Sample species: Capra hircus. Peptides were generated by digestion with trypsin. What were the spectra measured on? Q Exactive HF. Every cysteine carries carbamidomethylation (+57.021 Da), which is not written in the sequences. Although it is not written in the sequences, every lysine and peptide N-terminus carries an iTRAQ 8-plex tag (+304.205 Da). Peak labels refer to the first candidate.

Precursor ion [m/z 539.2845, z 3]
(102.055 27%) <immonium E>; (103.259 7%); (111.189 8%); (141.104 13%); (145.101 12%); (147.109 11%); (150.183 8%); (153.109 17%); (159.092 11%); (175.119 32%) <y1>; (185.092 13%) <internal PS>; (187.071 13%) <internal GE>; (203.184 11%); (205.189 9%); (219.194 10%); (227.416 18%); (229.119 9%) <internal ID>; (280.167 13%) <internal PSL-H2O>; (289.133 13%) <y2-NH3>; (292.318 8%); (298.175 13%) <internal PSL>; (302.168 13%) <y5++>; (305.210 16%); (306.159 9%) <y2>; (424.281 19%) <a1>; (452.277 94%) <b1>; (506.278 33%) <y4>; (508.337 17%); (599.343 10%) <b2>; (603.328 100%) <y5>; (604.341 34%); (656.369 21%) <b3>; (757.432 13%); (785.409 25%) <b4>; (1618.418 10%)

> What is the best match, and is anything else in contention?
FFGEIDPSLMR, probability 99%

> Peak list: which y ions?
y1, y2, y4 and y5.

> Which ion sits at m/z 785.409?
Ion b4 is the peak at m/z 785.409: the first 4 residues (FFGE), charge 1+.